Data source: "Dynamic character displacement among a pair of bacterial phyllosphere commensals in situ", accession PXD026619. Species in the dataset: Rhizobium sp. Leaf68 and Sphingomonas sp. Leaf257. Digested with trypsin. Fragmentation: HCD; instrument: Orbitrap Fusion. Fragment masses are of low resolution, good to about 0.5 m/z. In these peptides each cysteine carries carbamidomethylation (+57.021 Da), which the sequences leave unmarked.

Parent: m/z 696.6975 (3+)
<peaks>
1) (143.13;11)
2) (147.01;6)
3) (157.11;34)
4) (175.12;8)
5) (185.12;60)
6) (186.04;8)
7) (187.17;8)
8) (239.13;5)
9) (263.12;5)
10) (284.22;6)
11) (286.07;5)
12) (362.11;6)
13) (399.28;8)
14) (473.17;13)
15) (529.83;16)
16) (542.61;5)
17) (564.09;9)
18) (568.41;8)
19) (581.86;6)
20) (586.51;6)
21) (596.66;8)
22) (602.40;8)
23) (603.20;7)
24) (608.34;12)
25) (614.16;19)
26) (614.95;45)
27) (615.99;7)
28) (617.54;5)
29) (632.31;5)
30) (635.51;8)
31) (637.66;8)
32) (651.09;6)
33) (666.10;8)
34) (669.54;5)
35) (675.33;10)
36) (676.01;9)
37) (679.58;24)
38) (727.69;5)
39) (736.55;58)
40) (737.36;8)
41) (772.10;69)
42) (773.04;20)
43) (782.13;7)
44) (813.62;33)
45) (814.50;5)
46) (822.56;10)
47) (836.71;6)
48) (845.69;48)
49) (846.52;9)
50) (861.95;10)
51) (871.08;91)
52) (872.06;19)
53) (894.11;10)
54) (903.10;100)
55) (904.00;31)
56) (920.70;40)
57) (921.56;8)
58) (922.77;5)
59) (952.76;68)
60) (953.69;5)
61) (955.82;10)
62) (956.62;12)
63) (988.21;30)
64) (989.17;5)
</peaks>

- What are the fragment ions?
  {"y1": 175.12, "y8 2+": 473.17, "y9 2+": 529.83, "y10 2+": 586.51, "y11 2+": 614.95, "y12 2+": 679.58, "y13 2+": 736.55, "y14 2+": 772.10, "y15 2+": 845.69, "y16 2+": 903.10, "y16 3+": 602.40, "y17 2+": 952.76, "y17 3+": 635.51, "y18 2+": 988.21, "b2": 185.12, "b3": 284.22, "b4": 399.28, "y16-H2O 2+": 894.11, "a2 or y1-H2O": 157.11}

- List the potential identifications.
  IAVDM[Oxidation]ANEGLITREEAIAR
Match confidence: 99%

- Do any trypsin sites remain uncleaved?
  Missed cleavages: 1; C-terminal to R13.

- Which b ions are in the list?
  b2, b3 and b4.

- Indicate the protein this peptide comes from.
  Pyruvate, phosphate dikinase (HKX05_08305, A0A7Y7QSU9, Sphingomonas sanguinis), residues 363 to 381; number of other genes with the same peptide: 4.